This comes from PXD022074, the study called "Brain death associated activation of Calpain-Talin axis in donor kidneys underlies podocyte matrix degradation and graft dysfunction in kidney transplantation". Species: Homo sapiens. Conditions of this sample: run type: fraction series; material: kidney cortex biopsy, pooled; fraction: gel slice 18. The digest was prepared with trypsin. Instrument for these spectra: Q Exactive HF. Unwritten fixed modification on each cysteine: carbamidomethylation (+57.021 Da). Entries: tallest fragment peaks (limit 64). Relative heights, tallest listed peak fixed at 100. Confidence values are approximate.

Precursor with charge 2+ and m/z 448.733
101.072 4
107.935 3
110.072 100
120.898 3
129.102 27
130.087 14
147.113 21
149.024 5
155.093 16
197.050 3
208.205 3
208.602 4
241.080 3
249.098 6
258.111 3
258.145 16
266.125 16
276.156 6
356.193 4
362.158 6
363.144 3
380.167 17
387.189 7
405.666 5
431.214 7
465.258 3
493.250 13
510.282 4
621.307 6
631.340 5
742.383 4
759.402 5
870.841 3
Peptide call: HQNLQEK - very high, 99%
Cleavages seen: 6 of 6; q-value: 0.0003; Source protein: Vesicle transport protein USE1 (USE1, Q9NZ43); Protein positions: 165-171; Taxon: Homo sapiens; Neutral mass: 895.451 Da; Order not fixed by the main ion series: none
Fragment ions: 147.113 -> y1 +K, 276.156 -> y2 +E, 631.340 -> y5 +NLQ, 759.402 -> y6 +Q, 266.125 -> b2 +HQ, 380.167 -> b3 +N, 493.250 -> b4 +L, 621.307 -> b5 +Q, 129.102 -> y1-H2O, 130.087 -> y1-NH3, 258.145 -> y2-H2O, 387.189 -> y3-NH3, 742.383 -> y6-NH3, 249.098 -> b2-NH3, 362.158 -> b3-H2O, 363.144 -> b3-NH3, 465.258 -> a4, 356.193 -> internal QNL, 101.072 -> imm(Q), 110.072 -> imm(H)